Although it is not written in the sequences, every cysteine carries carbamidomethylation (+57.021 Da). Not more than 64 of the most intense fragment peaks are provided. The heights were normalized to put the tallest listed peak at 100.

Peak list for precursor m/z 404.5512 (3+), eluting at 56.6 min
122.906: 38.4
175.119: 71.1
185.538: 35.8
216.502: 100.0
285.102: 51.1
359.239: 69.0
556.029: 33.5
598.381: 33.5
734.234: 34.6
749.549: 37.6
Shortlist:
  M[Oxidation]HPMLNIAIR [fairly confident, 85%]
Calculated monoisotopic mass: 1210.6315 Da | Mass error: +0.2 ppm | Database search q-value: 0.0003 | From protein: Inositol-1-monophosphatase (suhB, B4EZV1) | Location: 1-10 | Measured neutral mass: 1210.632 Da | Stretches of unproven order: M1-H2, P3-I7, A8-I9
Peak identities:
175.12	y1
285.10	b2
359.24	y3

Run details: Species in the dataset: Candida albicans and Proteus mirabilis HI4320. The proteins were cleaved with trypsin. Note that the instrument was Q Exactive HF.